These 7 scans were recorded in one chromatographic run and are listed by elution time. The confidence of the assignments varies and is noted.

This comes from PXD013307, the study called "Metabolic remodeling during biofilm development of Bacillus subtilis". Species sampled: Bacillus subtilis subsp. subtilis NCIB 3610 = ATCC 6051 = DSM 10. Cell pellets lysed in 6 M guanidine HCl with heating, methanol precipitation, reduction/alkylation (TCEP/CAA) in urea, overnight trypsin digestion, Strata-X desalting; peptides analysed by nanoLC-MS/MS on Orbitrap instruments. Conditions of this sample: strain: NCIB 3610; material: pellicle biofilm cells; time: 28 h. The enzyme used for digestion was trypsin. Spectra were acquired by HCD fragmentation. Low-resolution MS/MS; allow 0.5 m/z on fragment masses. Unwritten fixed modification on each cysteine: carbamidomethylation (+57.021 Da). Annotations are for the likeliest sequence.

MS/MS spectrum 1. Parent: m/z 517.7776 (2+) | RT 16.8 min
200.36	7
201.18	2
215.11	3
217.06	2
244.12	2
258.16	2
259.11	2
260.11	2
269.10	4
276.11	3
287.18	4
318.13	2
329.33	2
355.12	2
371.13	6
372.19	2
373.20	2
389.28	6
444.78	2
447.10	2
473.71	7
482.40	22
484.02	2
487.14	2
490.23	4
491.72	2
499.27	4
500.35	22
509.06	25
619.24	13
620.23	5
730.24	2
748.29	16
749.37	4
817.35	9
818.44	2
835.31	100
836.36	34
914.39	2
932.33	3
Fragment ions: 276.11 y2, 389.28 y3, 619.24 y5, 748.29 y6, 835.31 y7, 482.40 y8^2, 287.18 b3, 258.16 y2-18, 817.35 y7-18, 269.10 b3-18, 499.27 b5-18, 500.35 y4-18 or b5-17, 509.06 precursor-18^2, 620.23 y5 M+1, 749.37 y6 M+1, 836.36 y7 M+1
Candidate peptides:
- AKSETELTR, probability 0.99
Share of listed intensity explained: 81%
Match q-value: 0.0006
Order not fixed by the main ion series: T5-E6, T8-R9

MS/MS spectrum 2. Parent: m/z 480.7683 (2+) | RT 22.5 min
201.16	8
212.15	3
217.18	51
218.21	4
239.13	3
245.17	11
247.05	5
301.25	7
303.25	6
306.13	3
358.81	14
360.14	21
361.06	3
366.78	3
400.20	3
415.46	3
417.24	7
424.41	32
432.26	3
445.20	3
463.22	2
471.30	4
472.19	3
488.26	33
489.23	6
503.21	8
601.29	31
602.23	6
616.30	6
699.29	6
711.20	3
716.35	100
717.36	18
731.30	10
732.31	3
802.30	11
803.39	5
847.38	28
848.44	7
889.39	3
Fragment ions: 303.25 y2, 417.24 y3, 488.26 y4, 601.29 y5, 301.25 y5^2, 716.35 y6, 358.81 y6^2, 847.38 y7, 424.41 y7^2, 245.17 b2, 360.14 b3, 400.20 y3-17, 471.30 y4-17, 699.29 y6-17, 217.18 a2, 445.20 a4, 361.06 b3 M+1, 489.23 y4 M+1, 602.23 y5 M+1, 717.36 y6 M+1, 848.44 y7 M+1
Candidate peptides:
- LMDIANKR, probability 0.99
Share of listed intensity explained: 82%
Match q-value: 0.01
Order not fixed by the main ion series: K7-R8

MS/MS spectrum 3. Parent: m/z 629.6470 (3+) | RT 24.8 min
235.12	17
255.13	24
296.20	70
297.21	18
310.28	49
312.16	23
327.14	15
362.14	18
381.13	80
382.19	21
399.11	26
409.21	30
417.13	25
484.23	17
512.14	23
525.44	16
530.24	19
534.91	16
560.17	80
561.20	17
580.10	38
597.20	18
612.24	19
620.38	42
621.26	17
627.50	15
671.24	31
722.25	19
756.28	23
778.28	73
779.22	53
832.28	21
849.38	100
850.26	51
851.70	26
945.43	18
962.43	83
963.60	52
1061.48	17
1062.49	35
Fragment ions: 560.17 y5, 627.50 b5, 756.28 b6, 484.23 b8-18^2, 534.91 b9-18^2, 235.12 a2, 561.20 y5 M+1
Candidate peptides:
- YVNHIEQTTIQPDNSK, probability 0.60
- anything else, probability 0.40

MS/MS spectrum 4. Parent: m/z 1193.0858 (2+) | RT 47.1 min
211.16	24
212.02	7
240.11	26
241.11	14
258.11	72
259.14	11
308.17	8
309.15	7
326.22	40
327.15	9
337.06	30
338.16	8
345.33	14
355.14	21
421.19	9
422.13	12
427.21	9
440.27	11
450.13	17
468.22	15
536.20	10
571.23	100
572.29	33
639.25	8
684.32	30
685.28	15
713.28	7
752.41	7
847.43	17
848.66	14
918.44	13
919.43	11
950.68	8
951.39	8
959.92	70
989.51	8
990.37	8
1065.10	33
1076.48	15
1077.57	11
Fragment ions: 345.33 y3, 571.23 y5, 684.32 y6, 847.43 y7, 918.44 y8, 989.51 y9, 1076.48 y10, 959.92 y18^2, 258.11 b2, 355.14 b3, 468.22 b4, 951.39 b9, 240.11 b2-18, 337.06 b3-18, 450.13 b4-18, 440.27 a4, 572.29 y5 M+1, 685.28 y6 M+1, 1077.57 y10 M+1
Candidate peptides:
- EQPLPIDTGNDESAAYLPEAVR, probability 0.99
Share of listed intensity explained: 67%
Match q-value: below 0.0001
Order not fixed by the main ion series: E1-Q2, P5-G9, N10-E12, P18-E19, A20-R22

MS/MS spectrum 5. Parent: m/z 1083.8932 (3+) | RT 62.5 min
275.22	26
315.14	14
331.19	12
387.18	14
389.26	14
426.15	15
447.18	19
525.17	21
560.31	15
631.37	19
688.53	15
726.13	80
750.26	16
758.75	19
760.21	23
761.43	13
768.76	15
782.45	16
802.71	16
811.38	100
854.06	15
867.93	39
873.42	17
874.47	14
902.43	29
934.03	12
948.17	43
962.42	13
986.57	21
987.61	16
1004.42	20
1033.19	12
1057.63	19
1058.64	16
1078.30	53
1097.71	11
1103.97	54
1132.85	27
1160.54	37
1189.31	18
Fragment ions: 389.26 y3, 750.26 y6, 962.42 y8, 811.38 y14^2, 1004.42 y17^2, 1103.97 y20^2, 1160.54 y21^2, 315.14 b3, 426.15 b4-17, 525.17 b5-17, 1078.30 precursor-18^3
Candidate peptides:
- QGEQVYLLLGAANRDPSIFTNPDVFDITR, probability 0.90
Share of listed intensity explained: 37%
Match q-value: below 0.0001
Order not fixed by the main ion series: Q1-E3, Q4-L8, G10-A12, N13-D15, P16-N21, P22-D23, V24-D26, I27-R29

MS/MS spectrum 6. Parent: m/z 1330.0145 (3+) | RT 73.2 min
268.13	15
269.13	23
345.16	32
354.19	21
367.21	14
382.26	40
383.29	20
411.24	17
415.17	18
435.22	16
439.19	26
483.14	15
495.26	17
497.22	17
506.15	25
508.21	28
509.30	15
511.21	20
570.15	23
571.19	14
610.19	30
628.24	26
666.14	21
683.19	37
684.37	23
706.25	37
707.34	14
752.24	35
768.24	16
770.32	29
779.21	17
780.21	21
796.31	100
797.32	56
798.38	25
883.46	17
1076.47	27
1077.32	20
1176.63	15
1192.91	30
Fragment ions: 345.16 y3, 508.21 y4, 415.17 b4, 683.19 b7, 796.31 b8, 666.14 b7-17, 779.21 b8-17, 768.24 a8, 797.32 b8 M+1
Candidate peptides:
- IGEDPNGIPNNLMPYVAQVAVGKLEQLSVFGNDYPTK, probability 0.60
- anything else, probability 0.40

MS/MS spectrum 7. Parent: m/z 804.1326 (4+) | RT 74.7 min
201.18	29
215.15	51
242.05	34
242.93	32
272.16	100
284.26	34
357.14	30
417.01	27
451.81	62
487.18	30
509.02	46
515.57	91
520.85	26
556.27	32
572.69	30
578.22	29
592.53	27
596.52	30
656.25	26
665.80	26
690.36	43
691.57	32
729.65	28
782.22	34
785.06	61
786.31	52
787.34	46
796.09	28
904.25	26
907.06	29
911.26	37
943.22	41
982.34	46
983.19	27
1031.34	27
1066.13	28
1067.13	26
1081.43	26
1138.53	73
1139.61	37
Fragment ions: 272.16 y2, 201.18 y3^2, 596.52 y10^2, 785.06 y13^2, 907.06 y15^2, 215.15 b2, 656.25 b6, 665.80 b12^2
Candidate peptides:
- TLLQVTLEDAMDADETFEMLM[Oxidation]GDKVEPR, probability 0.55
- TLLQVTLEDAMDADETFEM[Oxidation]LMGDKVEPR, probability 0.35
These differ only in where the modification sits.